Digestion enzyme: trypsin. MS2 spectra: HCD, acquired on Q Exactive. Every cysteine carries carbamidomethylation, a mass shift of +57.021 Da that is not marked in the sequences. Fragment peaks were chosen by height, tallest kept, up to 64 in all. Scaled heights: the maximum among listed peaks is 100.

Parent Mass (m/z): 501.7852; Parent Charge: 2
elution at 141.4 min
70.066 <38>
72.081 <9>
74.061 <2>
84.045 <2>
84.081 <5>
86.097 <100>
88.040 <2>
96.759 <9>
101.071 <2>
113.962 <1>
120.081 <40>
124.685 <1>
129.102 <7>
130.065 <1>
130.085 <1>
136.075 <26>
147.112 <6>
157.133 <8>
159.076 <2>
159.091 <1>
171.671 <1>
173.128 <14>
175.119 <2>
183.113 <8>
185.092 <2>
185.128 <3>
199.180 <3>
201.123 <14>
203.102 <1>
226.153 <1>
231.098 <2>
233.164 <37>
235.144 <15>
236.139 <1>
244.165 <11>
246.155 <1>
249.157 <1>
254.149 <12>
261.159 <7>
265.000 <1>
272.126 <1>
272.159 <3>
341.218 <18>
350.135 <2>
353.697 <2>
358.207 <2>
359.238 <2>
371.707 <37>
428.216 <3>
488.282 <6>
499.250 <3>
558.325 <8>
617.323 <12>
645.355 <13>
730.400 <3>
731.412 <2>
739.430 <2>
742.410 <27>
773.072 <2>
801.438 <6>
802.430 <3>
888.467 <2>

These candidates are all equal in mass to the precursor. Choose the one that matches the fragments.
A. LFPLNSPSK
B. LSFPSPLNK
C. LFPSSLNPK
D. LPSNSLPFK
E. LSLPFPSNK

Candidate C: LFPSSLNPK. b and y ions matched in the spectrum: 6 for A, 5 for B, 8 for C, 2 for D and 5 for E.

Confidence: confident
Fragment annotation: 70.066 P immonium | 84.081 K-NH3 immonium | 86.097 L/I immonium | 120.081 F immonium | 129.102 y1-H2O | 130.085 y1-NH3 | 147.112 y1 | 185.092 internal-PS | 226.153 y2-H2O | 233.164 a2 | 244.165 y2 | 261.159 b2 | 272.126 internal-PSS | 358.207 b3 | 371.707 y7(2+) | 499.250 internal-PSSLN | 558.325 y5 | 645.355 b6 | 742.410 y7
Probably mixed in: LSAIEEIAR [z=2] - 175.119 y1 | 201.123 b2 | 246.155 y2 | 272.159 b3 | 359.238 y3 | 488.282 y4 | 617.323 y5